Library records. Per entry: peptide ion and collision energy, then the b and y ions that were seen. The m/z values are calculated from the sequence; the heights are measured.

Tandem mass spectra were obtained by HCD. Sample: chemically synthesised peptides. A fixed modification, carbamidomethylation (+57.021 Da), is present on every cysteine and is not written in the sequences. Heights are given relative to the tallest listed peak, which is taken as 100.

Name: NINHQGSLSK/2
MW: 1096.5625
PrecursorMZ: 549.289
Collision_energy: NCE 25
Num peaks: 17
147.113 25 y1
228.134 39 b2
234.145 24 y2
342.177 4 b3
434.261 4 y4
435.725 77 y8 2+
476.236 4 b9 2+
479.236 10 b4
491.282 23 y5
492.267 29 y9 2+
607.295 13 b5
619.341 24 y6
751.348 4 b7
756.400 34 y7
864.432 19 b8
870.443 100 y8
951.464 24 b9

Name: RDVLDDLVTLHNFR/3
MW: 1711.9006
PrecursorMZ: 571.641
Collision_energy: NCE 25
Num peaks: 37
175.119 4 y1
272.135 2 b2
287.148 26 y4 2+
300.161 1 b5 2+
322.187 5 y2
343.690 16 y5 2+
357.674 5 b6 2+
371.204 2 b3
394.214 57 y6 2+
414.217 12 b7 2+
436.230 27 y3
443.748 24 y7 2+
463.751 16 b8 2+
484.288 4 b4
500.290 43 y8 2+
514.275 32 b9 2+
557.804 13 y9 2+
570.817 1 b10 2+
573.289 98 y4
599.315 14 b5
615.317 1 y10 2+
639.346 16 b11 2+
671.859 1 y11 2+
686.373 37 y5
696.367 8 b12 2+
714.342 89 b6
721.394 3 y12 2+
769.902 4 b13 2+
778.907 2 y13 2+
787.421 100 y6
827.426 95 b7
886.489 16 y7
926.494 33 b8
999.573 1 y8
1027.542 13 b9
1140.626 9 b10
1229.627 1 y10

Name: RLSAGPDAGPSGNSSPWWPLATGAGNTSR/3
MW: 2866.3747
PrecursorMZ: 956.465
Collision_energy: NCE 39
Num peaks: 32
175.119 12 y1
262.151 4 y2
270.192 2 b2
357.224 3 b3
363.199 2 y3
384.704 1 b8 2+
428.262 6 b4
477.242 2 y4
485.283 6 b5
505.257 1 b11 2+
522.775 2 y11 2+
534.263 8 y5
605.300 4 y6
634.305 2 b14 2+
662.322 20 y7
697.363 62 b7
763.369 26 y8
768.400 14 b8
819.387 2 b17 2+
825.421 25 b9
834.406 28 y9
947.490 14 y10
1009.506 7 b11
1044.543 100 y11
1066.528 4 b12
1180.571 5 b13
1230.623 11 y12
1267.603 3 b14
1354.635 11 b15
1416.702 3 y13
1513.755 7 y14
1637.767 3 b17

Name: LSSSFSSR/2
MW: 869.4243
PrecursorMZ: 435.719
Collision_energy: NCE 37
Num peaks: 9
175.119 35 y1
201.123 21 b2
248.629 2 y4 2+
262.151 10 y2
349.183 40 y3
496.251 35 y4
583.283 39 y5
670.315 100 y6
757.348 100 y7

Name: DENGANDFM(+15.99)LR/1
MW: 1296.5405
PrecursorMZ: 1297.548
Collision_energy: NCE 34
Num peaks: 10
175.119 100 y1
288.203 19 y2
359.120 5 b3
416.141 8 b4
487.178 8 b5
582.307 57 y4
601.221 5 b6
716.248 20 b7
863.317 7 b8
1182.521 27 y10

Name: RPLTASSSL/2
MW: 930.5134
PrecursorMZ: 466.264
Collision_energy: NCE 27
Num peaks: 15
132.102 60 y1
219.134 61 y2
254.161 3 b2
270.169 2 b5 2+
306.166 5 y3
313.685 9 b6 2+
367.245 5 b3
393.198 2 y4
464.235 1 y5
468.293 10 b4
539.330 32 b5
626.362 49 b6
678.367 1 y7
713.394 81 b7
800.426 100 b8

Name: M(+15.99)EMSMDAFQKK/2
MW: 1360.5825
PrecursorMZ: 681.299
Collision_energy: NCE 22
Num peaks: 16
147.113 24 y1
275.208 22 y2
277.085 99 b2
403.266 13 y3
408.126 68 b3
495.158 12 b4
543.260 42 y9 2+
550.335 13 y4
607.781 7 y10 2+
621.372 71 y5
736.399 30 y6
741.225 56 b6
867.439 43 y7
954.471 100 y8
1085.512 85 y9
1087.389 21 b9

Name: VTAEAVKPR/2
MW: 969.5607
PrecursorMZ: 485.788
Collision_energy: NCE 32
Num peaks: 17
175.119 8 y1
201.123 32 b2
272.172 23 y2
285.690 18 y5 2+
350.205 21 b7 2+
350.211 21 y6 2+
385.730 63 y7 2+
400.267 28 y3
401.203 7 b4
436.253 80 y8 2+
472.240 10 b5
499.335 39 y4
570.372 67 y5
699.404 46 b7
699.415 46 y6
770.452 100 y7
871.500 24 y8

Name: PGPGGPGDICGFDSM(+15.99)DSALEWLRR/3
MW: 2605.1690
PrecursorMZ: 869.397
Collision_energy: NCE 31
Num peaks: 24
155.081 69 b2
175.119 52 y1
252.134 8 b3
309.156 24 b4
315.695 17 y4 2+
366.177 52 b5
472.277 100 y7 2+
515.793 68 y8 2+
573.307 6 y9 2+
635.278 19 b8
690.340 41 y11 2+
748.362 28 b9
821.388 8 y13 2+
849.899 17 y14 2+
908.393 6 b10
929.914 28 y15 2+
986.456 35 y16 2+
1030.579 22 y8
1072.480 15 y18 2+
1121.007 24 y19 2+
1149.518 18 y20 2+
1178.028 22 y21 2+
1227.510 11 b13
1255.065 6 y23 2+

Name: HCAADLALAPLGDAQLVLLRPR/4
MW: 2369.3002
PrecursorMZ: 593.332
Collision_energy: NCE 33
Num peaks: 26
175.119 3 y1
272.172 2 y2
298.097 3 b2
334.645 4 b6 2+
369.134 1 b3
370.163 8 b7 2+
426.705 2 b8 2+
440.171 1 b4
483.296 19 y13 3+
506.975 1 y14 3+
533.348 18 y9 2+
541.357 1 y4
555.198 10 b5
590.862 2 y10 2+
619.372 32 y11 2+
654.441 2 y5
668.282 18 b6
675.914 19 y12 2+
724.441 100 y13 2+
739.319 46 b7
753.509 1 y6
759.959 16 y14 2+
816.501 6 y15 2+
852.020 1 y16 2+
852.403 8 b8
923.440 5 b9